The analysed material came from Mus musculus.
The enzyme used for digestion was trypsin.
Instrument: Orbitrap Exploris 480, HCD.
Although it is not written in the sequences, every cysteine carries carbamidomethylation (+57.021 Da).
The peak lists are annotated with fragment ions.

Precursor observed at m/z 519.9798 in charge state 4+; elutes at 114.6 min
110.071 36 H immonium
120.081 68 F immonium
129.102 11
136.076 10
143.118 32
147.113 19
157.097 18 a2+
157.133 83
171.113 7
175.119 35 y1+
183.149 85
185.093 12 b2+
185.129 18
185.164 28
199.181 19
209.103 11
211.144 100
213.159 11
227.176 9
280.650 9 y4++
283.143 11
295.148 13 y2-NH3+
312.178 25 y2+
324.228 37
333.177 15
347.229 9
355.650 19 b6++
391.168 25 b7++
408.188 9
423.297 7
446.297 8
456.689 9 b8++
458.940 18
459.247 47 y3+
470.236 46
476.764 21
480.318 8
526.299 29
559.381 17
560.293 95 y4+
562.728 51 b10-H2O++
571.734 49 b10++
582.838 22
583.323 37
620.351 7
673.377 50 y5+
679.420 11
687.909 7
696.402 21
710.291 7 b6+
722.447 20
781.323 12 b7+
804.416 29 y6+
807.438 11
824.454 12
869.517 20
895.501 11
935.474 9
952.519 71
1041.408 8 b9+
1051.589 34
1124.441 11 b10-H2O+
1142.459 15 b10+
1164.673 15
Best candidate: PSQMEHAMETMMLTFHR
Confidence: 90%
PTMs: none; Elemental formula: C87H137N25O26S4; Theoretical neutral mass: 2075.9049 Da; Matched intensity: 39%; Bonds covered: 12 of 16; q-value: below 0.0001; Observed mass: 2075.890 Da